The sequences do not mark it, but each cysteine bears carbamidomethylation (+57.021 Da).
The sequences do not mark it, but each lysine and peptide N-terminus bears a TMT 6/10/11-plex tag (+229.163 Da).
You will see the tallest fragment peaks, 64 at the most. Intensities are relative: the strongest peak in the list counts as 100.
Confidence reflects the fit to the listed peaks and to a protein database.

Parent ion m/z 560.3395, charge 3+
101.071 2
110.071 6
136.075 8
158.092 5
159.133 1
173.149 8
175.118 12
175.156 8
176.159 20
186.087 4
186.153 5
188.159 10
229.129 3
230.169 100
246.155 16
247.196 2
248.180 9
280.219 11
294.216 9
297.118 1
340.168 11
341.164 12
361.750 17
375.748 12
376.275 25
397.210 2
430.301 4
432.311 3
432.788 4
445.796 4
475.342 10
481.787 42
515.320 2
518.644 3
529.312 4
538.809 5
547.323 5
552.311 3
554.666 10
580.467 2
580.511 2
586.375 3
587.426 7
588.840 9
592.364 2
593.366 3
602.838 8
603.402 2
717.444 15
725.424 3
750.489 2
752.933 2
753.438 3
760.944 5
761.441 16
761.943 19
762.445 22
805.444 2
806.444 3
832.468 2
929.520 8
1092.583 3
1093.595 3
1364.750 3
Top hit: KYPDNQVK
Conf.: confident, 99%
Intensity explained: 49%
Cleavages seen: 7 of 7
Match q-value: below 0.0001
Order not fixed by the main ion series: none
Peaks accounted for:
230.17 intact tag
481.79 b4++
376.28 y1
717.44 y4
375.75 b2++
475.34 y2
554.67 precursor-NH3+++
294.22 b1++
136.08 Y immonium
602.84 b6++
929.52 y6
587.43 b1
538.81 b5++
1093.60 y7 M+1
1092.58 y7
586.38 y3-NH3
750.49 b2
832.47 y5
101.07 Q immonium
603.40 y3

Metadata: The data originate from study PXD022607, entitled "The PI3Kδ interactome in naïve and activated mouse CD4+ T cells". Organism: Mus musculus. Recorded for this sample: material: CD4+ T cell blasts; extract: streptavidin affinity purification; mixed: p110δ-AviTag vs control pull-down, unstimulated vs TCR-stimulated. The protease used was trypsin. The fragmentation method was HCD, and the measurements were made on Q Exactive Plus.